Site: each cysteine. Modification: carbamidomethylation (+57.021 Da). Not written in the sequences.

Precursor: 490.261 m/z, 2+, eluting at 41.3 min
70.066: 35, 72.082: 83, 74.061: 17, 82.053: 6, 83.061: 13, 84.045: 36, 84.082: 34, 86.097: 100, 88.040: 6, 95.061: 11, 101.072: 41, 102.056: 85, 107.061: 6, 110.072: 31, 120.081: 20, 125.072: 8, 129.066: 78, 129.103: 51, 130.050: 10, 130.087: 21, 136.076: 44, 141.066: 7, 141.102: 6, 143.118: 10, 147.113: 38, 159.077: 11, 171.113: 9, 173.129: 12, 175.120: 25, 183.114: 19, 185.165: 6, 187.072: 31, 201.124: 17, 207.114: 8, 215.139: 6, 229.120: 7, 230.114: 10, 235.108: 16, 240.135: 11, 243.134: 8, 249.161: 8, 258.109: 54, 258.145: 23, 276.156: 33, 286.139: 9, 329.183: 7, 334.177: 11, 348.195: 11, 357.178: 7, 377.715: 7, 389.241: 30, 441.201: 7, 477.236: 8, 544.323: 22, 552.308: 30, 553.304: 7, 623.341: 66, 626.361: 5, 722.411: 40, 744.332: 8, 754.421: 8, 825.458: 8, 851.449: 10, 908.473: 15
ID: AGQ(+0.98)VAYLEK, probability 99%
Formula: C44H70N10O15; Theoretical neutral mass: 978.5022 Da; Bond coverage: 8 of 8; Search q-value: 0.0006; Observed mass: 978.507 Da
Annotation:
70.066: 35 unknown, 72.082: 83 imm(V), 74.061: 17 unknown, 82.053: 6 unknown, 83.061: 13 unknown, 84.045: 36 imm(E-H2O), 84.082: 34 imm(K-NH3), 86.097: 100 imm(L/I), 88.040: 6 unknown, 95.061: 11 unknown, 101.072: 41 a2, 102.056: 85 imm(E), 107.061: 6 unknown, 110.072: 31 unknown, 120.081: 20 unknown, 125.072: 8 unknown, 129.066: 78 b2, 129.103: 51 y1-H2O, 130.050: 10 unknown, 130.087: 21 y1-NH3, 136.076: 44 imm(Y), 141.066: 7 unknown, 141.102: 6 unknown, 143.118: 10 VA-CO internal, 147.113: 38 y1, 159.077: 11 GQ(+0.98)-CO internal, 171.113: 9 VA internal, 173.129: 12 unknown, 175.120: 25 unknown, 183.114: 19 unknown, 185.165: 6 unknown, 187.072: 31 GQ(+0.98) internal, 201.124: 17 Q(+0.98)V-CO internal, 207.114: 8 AY-CO internal, 215.139: 6 LE-CO internal, 229.120: 7 Q(+0.98)V internal, 230.114: 10 a3, 235.108: 16 AY internal, 240.135: 11 unknown, 243.134: 8 LE internal, 249.161: 8 unknown, 258.109: 54 b3, 258.145: 23 y2-H2O, 276.156: 33 y2, 286.139: 9 GQ(+0.98)V internal, 329.183: 7 a4, 334.177: 11 VAY internal, 348.195: 11 AYL internal, 357.178: 7 b4, 377.715: 7 unknown, 389.241: 30 y3, 441.201: 7 unknown, 477.236: 8 AYLE internal, 544.323: 22 unknown, 552.308: 30 y4, 553.304: 7 unknown, 623.341: 66 y5, 626.361: 5 unknown, 722.411: 40 y6, 744.332: 8 unknown, 754.421: 8 unknown, 825.458: 8 unknown, 851.449: 10 y7, 908.473: 15 y8

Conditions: The study's record names Homo sapiens and Mus musculus. The sample: material: cortex; genotype: wild type; treatment: immunoprecipitation with anti-CUL3; time: adult; extract: immunoprecipitate. enzyme=trypsin. Acquisition details: instrument Q Exactive, fragmentation HCD.